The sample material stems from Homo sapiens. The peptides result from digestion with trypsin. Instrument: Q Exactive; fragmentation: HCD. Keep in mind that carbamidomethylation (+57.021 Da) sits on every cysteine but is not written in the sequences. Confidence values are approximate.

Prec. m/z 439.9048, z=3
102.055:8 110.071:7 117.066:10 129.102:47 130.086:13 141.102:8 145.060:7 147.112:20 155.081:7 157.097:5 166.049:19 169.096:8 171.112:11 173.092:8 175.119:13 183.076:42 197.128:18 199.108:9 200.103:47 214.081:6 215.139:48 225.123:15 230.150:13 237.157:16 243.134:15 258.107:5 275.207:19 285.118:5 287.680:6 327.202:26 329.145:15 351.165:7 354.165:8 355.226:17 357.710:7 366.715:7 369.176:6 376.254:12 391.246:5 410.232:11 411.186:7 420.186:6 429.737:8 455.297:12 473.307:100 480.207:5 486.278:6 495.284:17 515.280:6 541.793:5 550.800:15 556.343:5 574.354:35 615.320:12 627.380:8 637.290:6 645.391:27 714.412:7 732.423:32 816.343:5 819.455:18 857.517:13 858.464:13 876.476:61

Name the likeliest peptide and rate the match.
AQELGSSATPTKK
ID confidence: 0.99

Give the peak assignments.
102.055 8 imm E
110.071 7 unassigned
117.066 10 int. GS-CO
129.102 47 y1-H2O
130.086 13 y1-NH3
141.102 8 unassigned
145.060 7 int. GS
147.112 20 y1
155.081 7 int. AT-H2O
157.097 5 unassigned
166.049 19 unassigned
169.096 8 unassigned
171.112 11 int. LG
173.092 8 int. AT
175.119 13 unassigned
183.076 42 b2-NH3
197.128 18 unassigned
199.108 9 int. TP
200.103 47 b2
214.081 6 unassigned
215.139 48 int. EL-CO
225.123 15 int. EL-H2O
230.150 13 int. TK
237.157 16 y4 2+
243.134 15 int. EL
258.107 5 int. QE
275.207 19 y2
285.118 5 unassigned
287.680 6 y5 2+
327.202 26 int. PTK
329.145 15 b3
351.165 7 unassigned
354.165 8 unassigned
355.226 17 unassigned
357.710 7 y7-H2O 2+
366.715 7 y7 2+
369.176 6 unassigned
376.254 12 y3
391.246 5 unassigned
410.232 11 y8 2+
411.186 7 unassigned
420.186 6 unassigned
429.737 8 y9-H2O 2+
455.297 12 y4-H2O
473.307 100 y4
480.207 5 unassigned
486.278 6 y10-H2O 2+
495.284 17 y10 2+
515.280 6 unassigned
541.793 5 unassigned
550.800 15 y11-H2O 2+
556.343 5 y5-H2O
574.354 35 y5
615.320 12 y12-NH3 2+
627.380 8 y6-H2O
637.290 6 unassigned
645.391 27 y6
714.412 7 y7-H2O
732.423 32 y7
816.343 5 unassigned
819.455 18 y8
857.517 13 unassigned
858.464 13 y9-H2O
876.476 61 y9

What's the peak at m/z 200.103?
The peak at m/z 200.103 is assigned to b2, which represents the first 2 residues (AQ), charge 1+.

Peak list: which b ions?
b2 and b3.

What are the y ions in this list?
y1, y2, y3, y4, y5, y6, y7, y8, y9 and y10.

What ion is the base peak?
The annotation at m/z 473.307 is y4, which stands for the last 4 residues (PTKK), charge 1+.